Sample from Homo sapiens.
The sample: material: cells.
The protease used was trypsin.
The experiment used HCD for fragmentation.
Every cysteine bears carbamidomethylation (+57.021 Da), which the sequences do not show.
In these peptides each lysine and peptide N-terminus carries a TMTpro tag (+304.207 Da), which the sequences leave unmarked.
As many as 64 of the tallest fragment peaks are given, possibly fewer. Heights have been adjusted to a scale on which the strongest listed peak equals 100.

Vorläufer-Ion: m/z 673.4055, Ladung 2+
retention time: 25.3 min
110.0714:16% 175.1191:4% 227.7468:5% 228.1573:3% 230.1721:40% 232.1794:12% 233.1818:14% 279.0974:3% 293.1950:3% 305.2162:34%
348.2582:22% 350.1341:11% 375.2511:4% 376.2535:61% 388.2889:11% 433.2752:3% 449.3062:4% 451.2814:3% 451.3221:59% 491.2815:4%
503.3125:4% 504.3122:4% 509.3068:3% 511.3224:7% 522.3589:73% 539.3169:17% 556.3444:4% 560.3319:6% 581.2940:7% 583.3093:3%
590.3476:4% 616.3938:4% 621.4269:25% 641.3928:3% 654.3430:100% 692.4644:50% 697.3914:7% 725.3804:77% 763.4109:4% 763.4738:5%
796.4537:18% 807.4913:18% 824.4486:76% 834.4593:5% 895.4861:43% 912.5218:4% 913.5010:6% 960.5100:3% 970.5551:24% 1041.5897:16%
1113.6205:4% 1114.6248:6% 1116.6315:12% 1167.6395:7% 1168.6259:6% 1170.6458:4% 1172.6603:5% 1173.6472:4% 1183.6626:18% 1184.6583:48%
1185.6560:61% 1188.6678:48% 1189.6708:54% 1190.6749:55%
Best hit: AYDAVAK (99%)
Precursor mass error: +4.9 ppm
Explained intensity: 57%
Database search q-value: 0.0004
Protein match: Zinc finger CCCH domain-containing protein 7A (ZC3H7A, Q8IWR0)
Location: 142-148
Neutral mass: 1344.796 Da
Ion assignments: 279.0974 [int(YD)], 305.2162 [cleaved tag], 348.2582 [a1], 350.1341 [int(YDA)], 376.2535 [b1], 451.3221 [y1], 511.3224 [a2], 522.3589 [y2], 539.3169 [b2], 621.4269 [y3], 654.3430 [b3], 692.4644 [y4], 725.3804 [b4], 796.4537 [a5], 807.4913 [y5], 824.4486 [b5], 895.4861 [b6], 970.5551 [y6]